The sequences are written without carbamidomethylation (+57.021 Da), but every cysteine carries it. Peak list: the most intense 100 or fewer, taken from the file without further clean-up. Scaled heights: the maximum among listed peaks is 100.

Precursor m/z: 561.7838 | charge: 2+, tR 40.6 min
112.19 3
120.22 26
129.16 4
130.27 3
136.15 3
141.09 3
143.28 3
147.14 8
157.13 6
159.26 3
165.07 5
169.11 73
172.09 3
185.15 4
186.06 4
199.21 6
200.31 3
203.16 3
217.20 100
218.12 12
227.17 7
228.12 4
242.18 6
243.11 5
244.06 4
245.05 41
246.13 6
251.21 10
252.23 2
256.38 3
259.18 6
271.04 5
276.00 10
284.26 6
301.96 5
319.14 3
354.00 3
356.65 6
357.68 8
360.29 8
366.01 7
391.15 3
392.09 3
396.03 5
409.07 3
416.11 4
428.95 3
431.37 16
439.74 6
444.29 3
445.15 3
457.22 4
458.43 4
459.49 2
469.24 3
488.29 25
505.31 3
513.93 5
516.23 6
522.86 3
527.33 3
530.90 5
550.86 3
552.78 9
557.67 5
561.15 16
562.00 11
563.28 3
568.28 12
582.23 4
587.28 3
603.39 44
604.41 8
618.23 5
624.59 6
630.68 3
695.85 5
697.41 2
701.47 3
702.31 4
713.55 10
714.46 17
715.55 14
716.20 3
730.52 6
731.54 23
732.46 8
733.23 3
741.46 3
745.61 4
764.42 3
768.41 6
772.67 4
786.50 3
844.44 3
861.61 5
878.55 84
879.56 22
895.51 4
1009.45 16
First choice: IMFQDGANVK - 99%
Precursor mass error: -0.8 ppm
Explained intensity: 51%
Bonds covered: 8 of 9
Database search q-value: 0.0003
Order not shown by the fragments: N8-V9
Peak labels: 120.22: imm F | 129.16: y1-H2O | 147.14: y1 | 217.20: a2 | 227.17: b2-H2O | 245.05: b2 or y5^2+ | 360.29: y3 | 431.37: y4 | 488.29: y5 | 552.78: parent-H2O^2+ | 603.39: y6 | 604.41: y6 isotope | 713.55: y7-H2O | 714.46: y7-NH3 | 731.54: y7 | 732.46: y7 isotope | 878.55: y8 | 879.56: y8 isotope | 1009.45: y9

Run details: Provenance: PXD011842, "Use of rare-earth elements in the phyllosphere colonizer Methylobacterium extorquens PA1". The sample was obtained from Methylorubrum extorquens PA1. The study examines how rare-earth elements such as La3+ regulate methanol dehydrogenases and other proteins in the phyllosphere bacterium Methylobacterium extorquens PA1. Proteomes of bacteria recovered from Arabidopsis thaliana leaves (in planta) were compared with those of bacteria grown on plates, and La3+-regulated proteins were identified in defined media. enzyme=trypsin. Instrument: Orbitrap Fusion; fragmentation: HCD. MS2 resolution: low (0.5 m/z tolerance).